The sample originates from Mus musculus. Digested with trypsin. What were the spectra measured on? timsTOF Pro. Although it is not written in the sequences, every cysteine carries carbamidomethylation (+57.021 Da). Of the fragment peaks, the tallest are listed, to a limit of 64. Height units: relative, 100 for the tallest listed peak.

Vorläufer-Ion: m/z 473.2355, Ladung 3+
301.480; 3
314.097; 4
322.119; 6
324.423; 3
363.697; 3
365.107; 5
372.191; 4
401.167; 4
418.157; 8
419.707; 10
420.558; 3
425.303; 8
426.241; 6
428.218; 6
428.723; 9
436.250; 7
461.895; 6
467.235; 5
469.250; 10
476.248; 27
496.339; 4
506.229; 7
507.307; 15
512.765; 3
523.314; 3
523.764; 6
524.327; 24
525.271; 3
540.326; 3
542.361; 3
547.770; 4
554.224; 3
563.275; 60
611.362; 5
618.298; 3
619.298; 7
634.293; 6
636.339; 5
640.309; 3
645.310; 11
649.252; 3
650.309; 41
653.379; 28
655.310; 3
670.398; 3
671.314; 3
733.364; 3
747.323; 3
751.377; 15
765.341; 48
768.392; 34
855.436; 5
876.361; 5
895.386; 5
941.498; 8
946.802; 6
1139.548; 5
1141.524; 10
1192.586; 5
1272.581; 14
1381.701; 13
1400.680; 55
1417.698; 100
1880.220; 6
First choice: KRPAAEDSSSQNK
How sure: probable, 90%
Theoretical neutral mass: 1416.6957 Da; Explained intensity: 64%; Bond coverage: 6 of 12; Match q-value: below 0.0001; From protein: Cyclin-dependent kinase inhibitor 1B (Cdkn1b, P46414); Location: 153-165; Organism: Mus musculus
Assignments: 372.191 = y3-NH3; 419.707 = b8-NH3++; 428.218 = b8++; 467.235 = prec-H2O+++; 476.248 = y4; 496.339 = a5; 507.307 = b5-NH3; 524.327 = b5; 563.275 = y5; 636.339 = b6-NH3; 645.310 = y12++; 650.309 = y6; 653.379 = b6; 747.323 = y7-H2O; 751.377 = b7-NH3; 765.341 = y7; 768.392 = b7; 855.436 = b8; 876.361 = y8-H2O; 1139.548 = b11-H2O; 1272.581 = y12-NH3; 1417.698 = prec